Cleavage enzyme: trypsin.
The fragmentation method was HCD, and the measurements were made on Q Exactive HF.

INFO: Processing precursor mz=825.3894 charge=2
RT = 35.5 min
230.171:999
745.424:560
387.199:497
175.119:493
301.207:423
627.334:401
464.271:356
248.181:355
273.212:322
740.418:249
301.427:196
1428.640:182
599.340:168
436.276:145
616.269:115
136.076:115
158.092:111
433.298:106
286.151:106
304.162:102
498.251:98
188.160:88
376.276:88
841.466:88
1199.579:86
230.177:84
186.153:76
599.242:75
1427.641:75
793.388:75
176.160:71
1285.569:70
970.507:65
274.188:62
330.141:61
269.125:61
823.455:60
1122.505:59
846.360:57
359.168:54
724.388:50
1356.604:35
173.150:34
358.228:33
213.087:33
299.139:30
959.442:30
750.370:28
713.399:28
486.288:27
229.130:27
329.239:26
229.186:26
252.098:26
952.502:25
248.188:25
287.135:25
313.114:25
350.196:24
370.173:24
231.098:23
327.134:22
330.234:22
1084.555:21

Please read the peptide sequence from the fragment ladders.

Precursor (2+) at m/z 825.3894: neutral mass 1648.764 Da.

In the b series, reading runs from the N-terminus and begins at a proton (1.007):
b1 301.207: +300.200 = A with the terminal +229.16
b2 464.271: +163.064 = Y
b3 627.334: +163.063 = Y
b4 740.418: +113.084 = L/I
b5 841.466: +101.048 = T
b6 970.507: +129.041 = E
b7 1084.555: +114.048 = N
b8 1199.579: +115.024 = D
Gap from the last b ion to MH+ - H2O: 432.18 = a gap, not read here

Reading, N- to C-terminus: (+229.16)-AYYLTEND{432.18} (unresolved stretches are given as masses). Any L could be I.

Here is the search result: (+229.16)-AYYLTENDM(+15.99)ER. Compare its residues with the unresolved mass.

M(+15.99)ER accounts for the 432.18 gap (calc. 432.179).
The peptide's calculated mass is 1648.761 Da.

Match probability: 99%
Identified fragments: {"y1": 175.119, "y2": 304.162, "b1": 301.207, "b2": 464.271, "b3": 627.334, "b4": 740.418, "b5": 841.466, "b6": 970.507, "b7": 1084.555, "b8": 1199.579, "y1-NH3": 158.092, "y2-H2O": 286.151, "y2-NH3": 287.135, "y3-CH4SO": 387.199, "y5-CH4SO": 616.269, "y7-CH4SO": 846.360, "y8-CH4SO": 959.442, "y9-CH4SO": 1122.505, "y10-CH4SO": 1285.569, "b5-H2O": 823.455, "b6-H2O": 952.502, "a1": 273.212, "a2": 436.276, "a3": 599.340, "parent-CH4SO++": 793.388, "int(TE-H2O)": 213.087, "int(TE)": 231.098, "int(YY-CO)": 299.139, "int(YY)": 327.134, "imm(Y)": 136.076, "cleaved tag": 230.171}